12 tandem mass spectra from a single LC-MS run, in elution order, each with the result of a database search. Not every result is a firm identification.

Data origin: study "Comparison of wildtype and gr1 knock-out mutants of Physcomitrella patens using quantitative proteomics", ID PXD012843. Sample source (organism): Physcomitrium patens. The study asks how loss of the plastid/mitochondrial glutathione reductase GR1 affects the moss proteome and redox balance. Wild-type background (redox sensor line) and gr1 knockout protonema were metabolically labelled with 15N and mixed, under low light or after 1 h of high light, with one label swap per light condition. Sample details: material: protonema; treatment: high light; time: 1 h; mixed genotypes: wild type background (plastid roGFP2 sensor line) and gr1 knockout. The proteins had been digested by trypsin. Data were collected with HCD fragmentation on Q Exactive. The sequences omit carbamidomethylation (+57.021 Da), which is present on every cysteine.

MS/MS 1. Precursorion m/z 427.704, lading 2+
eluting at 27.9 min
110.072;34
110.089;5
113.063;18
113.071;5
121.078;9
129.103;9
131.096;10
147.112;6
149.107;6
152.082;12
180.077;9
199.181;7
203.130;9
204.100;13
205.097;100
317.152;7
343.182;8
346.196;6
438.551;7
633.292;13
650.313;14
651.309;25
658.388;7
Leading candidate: no confident match

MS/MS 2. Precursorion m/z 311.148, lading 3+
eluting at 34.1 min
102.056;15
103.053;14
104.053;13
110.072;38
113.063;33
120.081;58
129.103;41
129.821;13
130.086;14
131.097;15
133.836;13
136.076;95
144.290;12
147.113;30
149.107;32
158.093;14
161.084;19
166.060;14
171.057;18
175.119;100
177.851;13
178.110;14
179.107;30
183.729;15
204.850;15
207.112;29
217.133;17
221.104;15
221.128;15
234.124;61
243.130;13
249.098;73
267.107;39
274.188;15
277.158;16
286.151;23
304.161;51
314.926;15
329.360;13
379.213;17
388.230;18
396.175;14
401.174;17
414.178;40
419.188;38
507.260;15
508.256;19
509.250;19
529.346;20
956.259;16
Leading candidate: EHFVDER
Est. probability: 0.75
Fragment matches:
102.056;15 [a1]
103.053;14 [none]
104.053;13 [none]
110.072;38 [imm H]
113.063;33 [none]
120.081;58 [imm F]
129.103;41 [none]
129.821;13 [none]
130.086;14 [none]
131.097;15 [none]
133.836;13 [none]
136.076;95 [none]
144.290;12 [none]
147.113;30 [none]
149.107;32 [none]
158.093;14 [y1-NH3]
161.084;19 [none]
166.060;14 [none]
171.057;18 [none]
175.119;100 [y1]
177.851;13 [none]
178.110;14 [none]
179.107;30 [none]
183.729;15 [none]
204.850;15 [none]
207.112;29 [none]
217.133;17 [none]
221.104;15 [none]
221.128;15 [none]
234.124;61 [none]
243.130;13 [none]
249.098;73 [b2-H2O]
267.107;39 [b2]
274.188;15 [none]
277.158;16 [none]
286.151;23 [y2-H2O]
304.161;51 [y2]
314.926;15 [none]
329.360;13 [none]
379.213;17 [none]
388.230;18 [none]
396.175;14 [none]
401.174;17 [y3-H2O]
414.178;40 [b3]
419.188;38 [y3]
507.260;15 [none]
508.256;19 [none]
509.250;19 [none]
529.346;20 [none]
956.259;16 [none]

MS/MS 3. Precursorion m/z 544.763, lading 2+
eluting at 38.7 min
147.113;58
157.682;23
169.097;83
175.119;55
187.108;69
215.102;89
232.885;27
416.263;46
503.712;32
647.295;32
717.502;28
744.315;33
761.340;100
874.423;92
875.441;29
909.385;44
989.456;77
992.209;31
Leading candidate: VDINNEEQK
Est. probability: 0.95
Fragment matches:
147.113;58 [y1]
157.682;23 [none]
169.097;83 [none]
175.119;55 [none]
187.108;69 [a2]
215.102;89 [b2]
232.885;27 [none]
416.263;46 [none]
503.712;32 [none]
647.295;32 [y5]
717.502;28 [none]
744.315;33 [y6-NH3]
761.340;100 [y6]
874.423;92 [y7]
875.441;29 [none]
909.385;44 [none]
989.456;77 [y8]
992.209;31 [none]

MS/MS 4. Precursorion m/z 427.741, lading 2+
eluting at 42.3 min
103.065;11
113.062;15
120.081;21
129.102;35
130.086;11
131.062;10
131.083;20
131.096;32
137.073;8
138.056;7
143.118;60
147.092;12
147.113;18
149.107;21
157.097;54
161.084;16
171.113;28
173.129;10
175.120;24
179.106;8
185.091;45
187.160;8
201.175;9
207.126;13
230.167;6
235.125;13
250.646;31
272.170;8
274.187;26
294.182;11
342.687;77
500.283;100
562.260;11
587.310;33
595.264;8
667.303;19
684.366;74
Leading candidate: not identified

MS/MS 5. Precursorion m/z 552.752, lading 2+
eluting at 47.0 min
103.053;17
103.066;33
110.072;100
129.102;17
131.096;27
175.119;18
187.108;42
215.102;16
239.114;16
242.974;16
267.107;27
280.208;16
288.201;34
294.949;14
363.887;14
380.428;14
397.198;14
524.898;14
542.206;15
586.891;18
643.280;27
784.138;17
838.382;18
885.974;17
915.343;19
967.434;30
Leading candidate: HEEYEELR
Est. probability: 0.70
Fragment matches:
103.053;17 [none]
103.066;33 [none]
110.072;100 [imm H]
129.102;17 [none]
131.096;27 [none]
175.119;18 [y1]
187.108;42 [none]
215.102;16 [none]
239.114;16 [a2]
242.974;16 [none]
267.107;27 [b2]
280.208;16 [none]
288.201;34 [y2]
294.949;14 [none]
363.887;14 [none]
380.428;14 [none]
397.198;14 [none]
524.898;14 [none]
542.206;15 [none]
586.891;18 [none]
643.280;27 [none]
784.138;17 [none]
838.382;18 [y6]
885.974;17 [none]
915.343;19 [none]
967.434;30 [y7]

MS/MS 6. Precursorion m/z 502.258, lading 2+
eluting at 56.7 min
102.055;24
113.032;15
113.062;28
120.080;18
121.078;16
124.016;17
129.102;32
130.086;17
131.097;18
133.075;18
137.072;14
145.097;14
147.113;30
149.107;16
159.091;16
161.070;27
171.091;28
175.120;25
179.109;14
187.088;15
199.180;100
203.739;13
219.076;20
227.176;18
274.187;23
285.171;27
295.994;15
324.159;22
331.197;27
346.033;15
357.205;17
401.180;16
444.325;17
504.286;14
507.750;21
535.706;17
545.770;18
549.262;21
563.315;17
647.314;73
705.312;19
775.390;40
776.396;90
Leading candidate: unidentified

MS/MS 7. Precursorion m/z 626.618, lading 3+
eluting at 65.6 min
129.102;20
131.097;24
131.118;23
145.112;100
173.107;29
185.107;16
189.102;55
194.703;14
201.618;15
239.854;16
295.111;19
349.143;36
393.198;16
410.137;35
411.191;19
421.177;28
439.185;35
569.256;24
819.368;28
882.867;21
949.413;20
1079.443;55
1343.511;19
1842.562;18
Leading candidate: no reliable match

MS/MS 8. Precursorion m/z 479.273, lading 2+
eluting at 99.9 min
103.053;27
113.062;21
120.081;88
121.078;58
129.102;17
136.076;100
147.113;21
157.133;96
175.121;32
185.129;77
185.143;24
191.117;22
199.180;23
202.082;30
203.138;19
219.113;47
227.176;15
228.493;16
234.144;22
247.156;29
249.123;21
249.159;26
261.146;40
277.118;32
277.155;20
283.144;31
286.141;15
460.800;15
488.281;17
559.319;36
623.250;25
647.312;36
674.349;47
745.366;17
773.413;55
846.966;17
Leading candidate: LAVDALEAR
Est. probability: 0.95
Fragment matches:
103.053;27 [none]
113.062;21 [none]
120.081;88 [none]
121.078;58 [none]
129.102;17 [none]
136.076;100 [none]
147.113;21 [none]
157.133;96 [a2]
175.121;32 [y1]
185.129;77 [b2]
185.143;24 [none]
191.117;22 [none]
199.180;23 [none]
202.082;30 [none]
203.138;19 [none]
219.113;47 [none]
227.176;15 [none]
228.493;16 [none]
234.144;22 [none]
247.156;29 [none]
249.123;21 [none]
249.159;26 [none]
261.146;40 [none]
277.118;32 [none]
277.155;20 [none]
283.144;31 [none]
286.141;15 [internal AVD]
460.800;15 [none]
488.281;17 [y4]
559.319;36 [y5]
623.250;25 [none]
647.312;36 [none]
674.349;47 [y6]
745.366;17 [none]
773.413;55 [y7]
846.966;17 [none]

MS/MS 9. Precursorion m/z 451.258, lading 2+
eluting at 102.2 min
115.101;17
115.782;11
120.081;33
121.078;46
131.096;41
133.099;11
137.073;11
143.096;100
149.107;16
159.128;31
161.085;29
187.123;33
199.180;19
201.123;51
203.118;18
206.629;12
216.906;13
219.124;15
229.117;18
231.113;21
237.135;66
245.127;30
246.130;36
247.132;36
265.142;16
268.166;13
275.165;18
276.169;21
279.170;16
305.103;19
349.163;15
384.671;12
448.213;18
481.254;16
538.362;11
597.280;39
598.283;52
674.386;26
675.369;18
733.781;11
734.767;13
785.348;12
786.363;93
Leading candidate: not identified

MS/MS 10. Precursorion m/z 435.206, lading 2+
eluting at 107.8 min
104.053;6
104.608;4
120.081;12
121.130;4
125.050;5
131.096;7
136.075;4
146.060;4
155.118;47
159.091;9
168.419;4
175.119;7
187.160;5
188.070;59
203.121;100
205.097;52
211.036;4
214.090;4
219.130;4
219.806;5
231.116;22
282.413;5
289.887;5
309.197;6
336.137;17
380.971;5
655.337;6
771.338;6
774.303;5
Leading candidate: no peptide assigned

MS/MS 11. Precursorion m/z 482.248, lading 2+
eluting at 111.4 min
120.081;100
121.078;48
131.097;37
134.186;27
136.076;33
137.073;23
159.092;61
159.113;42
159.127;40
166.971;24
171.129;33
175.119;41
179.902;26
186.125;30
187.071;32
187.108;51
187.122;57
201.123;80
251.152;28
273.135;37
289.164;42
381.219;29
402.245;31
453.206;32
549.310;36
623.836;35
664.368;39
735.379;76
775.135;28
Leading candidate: EVADFLGGR
Est. probability: 0.90
Fragment matches:
120.081;100 [imm F]
121.078;48 [none]
131.097;37 [none]
134.186;27 [none]
136.076;33 [none]
137.073;23 [none]
159.092;61 [none]
159.113;42 [none]
159.127;40 [none]
166.971;24 [none]
171.129;33 [none]
175.119;41 [y1]
179.902;26 [none]
186.125;30 [none]
187.071;32 [none]
187.108;51 [none]
187.122;57 [none]
201.123;80 [a2]
251.152;28 [none]
273.135;37 [none]
289.164;42 [y3]
381.219;29 [none]
402.245;31 [y4]
453.206;32 [none]
549.310;36 [y5]
623.836;35 [none]
664.368;39 [none]
735.379;76 [y7]
775.135;28 [none]

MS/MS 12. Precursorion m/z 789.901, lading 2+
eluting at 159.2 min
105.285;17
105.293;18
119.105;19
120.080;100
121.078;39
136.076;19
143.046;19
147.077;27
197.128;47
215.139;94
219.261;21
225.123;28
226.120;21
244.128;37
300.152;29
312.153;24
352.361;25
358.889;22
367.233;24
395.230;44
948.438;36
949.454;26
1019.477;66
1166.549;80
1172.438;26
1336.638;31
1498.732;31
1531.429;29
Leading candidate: EIGLFAEDEDLSLK
Est. probability: 0.90
Fragment matches:
105.285;17 [none]
105.293;18 [none]
119.105;19 [none]
120.080;100 [imm F]
121.078;39 [none]
136.076;19 [none]
143.046;19 [none]
147.077;27 [none]
197.128;47 [none]
215.139;94 [a2]
219.261;21 [none]
225.123;28 [b2-H2O]
226.120;21 [none]
244.128;37 [none]
300.152;29 [b3]
312.153;24 [none]
352.361;25 [none]
358.889;22 [none]
367.233;24 [none]
395.230;44 [b4-H2O]
948.438;36 [y8]
949.454;26 [none]
1019.477;66 [y9]
1166.549;80 [y10]
1172.438;26 [none]
1336.638;31 [y12]
1498.732;31 [none]
1531.429;29 [none]